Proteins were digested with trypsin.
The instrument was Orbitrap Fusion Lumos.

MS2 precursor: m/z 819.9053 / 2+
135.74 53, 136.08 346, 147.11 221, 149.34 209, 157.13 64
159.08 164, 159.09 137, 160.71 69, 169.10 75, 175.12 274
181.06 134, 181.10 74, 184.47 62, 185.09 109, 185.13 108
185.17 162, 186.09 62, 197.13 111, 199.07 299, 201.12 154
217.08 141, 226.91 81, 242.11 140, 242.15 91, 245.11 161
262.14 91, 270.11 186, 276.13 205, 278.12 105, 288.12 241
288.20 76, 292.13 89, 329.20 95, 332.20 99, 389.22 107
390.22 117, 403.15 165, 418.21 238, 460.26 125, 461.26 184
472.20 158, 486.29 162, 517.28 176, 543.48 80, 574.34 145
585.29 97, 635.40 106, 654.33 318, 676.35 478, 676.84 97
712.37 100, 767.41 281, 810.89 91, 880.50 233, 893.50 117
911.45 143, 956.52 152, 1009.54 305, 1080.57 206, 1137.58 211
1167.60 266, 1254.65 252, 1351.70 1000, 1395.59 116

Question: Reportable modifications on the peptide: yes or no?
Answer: Yes, the peptide is modified: acetylation on the N-terminus.

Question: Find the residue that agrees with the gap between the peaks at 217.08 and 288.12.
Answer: The step is 71.04; alanine (A) has residue mass 71.04 and matches it.

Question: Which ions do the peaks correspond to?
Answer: 175.12 (y1+); 418.21 (y4+); 517.28 (y5+); 654.33 (y6+); 767.41 (y7+); 880.50 (y8+); 1009.54 (y9+); 1080.57 (y10+); 1167.60 (y11+); 1254.65 (y12+); 1351.70 (y13+); 676.35 (y13++); 217.08 (b2+); 288.12 (b3+); 472.20 (b5+); 199.07 (b2-H2O+); 270.11 (b3-H2O+); 810.89 (prec-H2O++); 159.08 (internal SA); 169.10 (internal AP); 185.09 (internal PS); 585.29 (internal PSSAEL)

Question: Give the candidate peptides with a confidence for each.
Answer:
1) (ac)-SSAPSSAELLHVGGER (confidence 90%)

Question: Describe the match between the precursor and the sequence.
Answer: Error in ppm: -3.0 (calculated m/z 819.9077).

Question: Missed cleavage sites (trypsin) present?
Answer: There are none.

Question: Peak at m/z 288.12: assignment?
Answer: m/z 288.12, ion b3+, the first 3 residues (SSA), charge 1+.

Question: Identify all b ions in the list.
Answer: b2, b3 and b5.